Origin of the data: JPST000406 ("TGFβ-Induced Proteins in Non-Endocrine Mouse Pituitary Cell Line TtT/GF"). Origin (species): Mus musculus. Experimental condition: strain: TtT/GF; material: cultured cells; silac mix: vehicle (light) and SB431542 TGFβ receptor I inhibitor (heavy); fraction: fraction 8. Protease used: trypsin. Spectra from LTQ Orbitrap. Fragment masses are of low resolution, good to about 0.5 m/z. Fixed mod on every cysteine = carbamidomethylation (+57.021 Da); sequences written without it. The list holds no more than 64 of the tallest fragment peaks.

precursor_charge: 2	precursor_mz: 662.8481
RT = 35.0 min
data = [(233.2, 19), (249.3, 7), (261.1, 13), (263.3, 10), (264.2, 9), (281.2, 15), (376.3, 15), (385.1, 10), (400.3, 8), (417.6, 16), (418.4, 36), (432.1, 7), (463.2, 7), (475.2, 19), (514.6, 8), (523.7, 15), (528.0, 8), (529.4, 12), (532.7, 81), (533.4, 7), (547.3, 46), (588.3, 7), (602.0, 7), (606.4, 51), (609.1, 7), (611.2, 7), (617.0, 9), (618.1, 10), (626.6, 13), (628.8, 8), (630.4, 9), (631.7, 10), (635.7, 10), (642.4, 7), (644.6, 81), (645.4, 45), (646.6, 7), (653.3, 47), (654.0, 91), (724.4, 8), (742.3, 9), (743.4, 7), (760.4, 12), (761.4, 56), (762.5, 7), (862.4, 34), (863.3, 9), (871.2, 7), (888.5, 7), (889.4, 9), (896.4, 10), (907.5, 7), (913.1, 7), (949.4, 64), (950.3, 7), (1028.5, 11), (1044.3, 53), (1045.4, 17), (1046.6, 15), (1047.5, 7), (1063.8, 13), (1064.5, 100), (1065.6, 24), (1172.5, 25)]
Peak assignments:
233.2 a2
261.1 b2
281.2 y2
376.3 b3
400.3 y3-H2O
418.4 y3
463.2 b4
475.2 y8^2
532.7 y9^2
547.3 y4
606.4 y10^2
642.4 y5-H2O
654.0 parent-H2O^2
760.4 b7-H2O
761.4 y6
762.5 y6+i
862.4 y7
863.3 y7+i
889.4 b8-H2O
907.5 b8
949.4 y8
950.3 y8+i
1044.3 b9
1045.4 b9+i
1064.5 y9
1065.6 y9+i
1172.5 b10
Best hit: LFDSTTLEHQK(+6)
Certainty: 0.99
PTMs: a heavy SILAC label on K11
Formula: C52[13C]6H91N15O20
Share of listed intensity explained: 63%
From protein: Eukaryotic translation initiation factor 3 subunit I (Eif3i, Q9QZD9)
Taxon: Mus musculus